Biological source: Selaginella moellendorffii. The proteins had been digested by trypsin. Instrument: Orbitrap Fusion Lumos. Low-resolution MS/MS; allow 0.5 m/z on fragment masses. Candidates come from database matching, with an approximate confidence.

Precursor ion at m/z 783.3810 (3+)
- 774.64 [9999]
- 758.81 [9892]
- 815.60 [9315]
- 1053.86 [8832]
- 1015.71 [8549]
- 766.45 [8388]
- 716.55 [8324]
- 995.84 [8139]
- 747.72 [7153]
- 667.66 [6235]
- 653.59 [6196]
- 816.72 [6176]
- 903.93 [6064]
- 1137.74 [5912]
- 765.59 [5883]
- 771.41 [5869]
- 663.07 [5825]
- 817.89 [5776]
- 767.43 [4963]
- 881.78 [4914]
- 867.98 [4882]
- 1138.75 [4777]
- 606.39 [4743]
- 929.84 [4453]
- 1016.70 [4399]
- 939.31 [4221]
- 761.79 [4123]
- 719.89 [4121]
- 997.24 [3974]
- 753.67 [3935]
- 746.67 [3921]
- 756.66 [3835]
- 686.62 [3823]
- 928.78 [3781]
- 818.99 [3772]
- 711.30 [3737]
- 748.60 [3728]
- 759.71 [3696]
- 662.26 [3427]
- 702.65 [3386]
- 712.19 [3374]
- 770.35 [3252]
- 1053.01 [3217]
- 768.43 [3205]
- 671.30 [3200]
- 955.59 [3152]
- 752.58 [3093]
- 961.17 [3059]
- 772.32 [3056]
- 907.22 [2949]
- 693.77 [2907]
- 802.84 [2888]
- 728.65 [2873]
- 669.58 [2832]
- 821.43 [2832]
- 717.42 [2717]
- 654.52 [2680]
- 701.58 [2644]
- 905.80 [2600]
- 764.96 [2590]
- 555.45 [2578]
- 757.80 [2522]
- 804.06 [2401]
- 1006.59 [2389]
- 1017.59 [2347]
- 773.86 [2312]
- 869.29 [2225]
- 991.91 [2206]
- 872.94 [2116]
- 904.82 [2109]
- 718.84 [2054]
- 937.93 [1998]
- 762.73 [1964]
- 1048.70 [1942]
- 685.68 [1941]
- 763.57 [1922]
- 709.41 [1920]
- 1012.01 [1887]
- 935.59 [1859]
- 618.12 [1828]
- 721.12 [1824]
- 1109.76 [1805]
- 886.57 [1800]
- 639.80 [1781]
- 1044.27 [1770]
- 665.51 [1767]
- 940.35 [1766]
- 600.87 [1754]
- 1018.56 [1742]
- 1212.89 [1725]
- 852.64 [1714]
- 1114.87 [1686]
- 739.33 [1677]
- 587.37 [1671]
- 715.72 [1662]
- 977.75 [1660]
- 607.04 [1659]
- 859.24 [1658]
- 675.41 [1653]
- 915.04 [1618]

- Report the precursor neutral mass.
  Evaluating 3 × (m/z − 1.00728) gives 2347.121 Da.

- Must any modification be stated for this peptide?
  No, there is none to report.

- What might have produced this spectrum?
  FSWTEHWYPVSLVEDLDPK, high, 99%

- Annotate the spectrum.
  587.37 (y(5)); 606.39 (y(11)^2); 618.12 (b(9)^2); 667.66 (b(10)^2); 711.30 (b(11)^2); 716.55 (y(6)); 717.42 (y(6) isotope); 815.60 (y(7)); 816.72 (y(7) isotope); 881.78 (b(14)^2); 928.78 (y(8)); 939.31 (b(15)^2); 995.84 (b(16)^2); 1015.71 (y(9)); 1016.70 (y(9) isotope); 1114.87 (y(10)); 1137.74 (b(8)); 1138.75 (b(8) isotope)

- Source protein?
  Rieske domain-containing protein (SELMODRAFT_177205, D8S633), residues 88 to 106; it is shared, with other genes numbering 1.

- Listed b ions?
  b8, b9, b10, b11, b14, b15 and b16.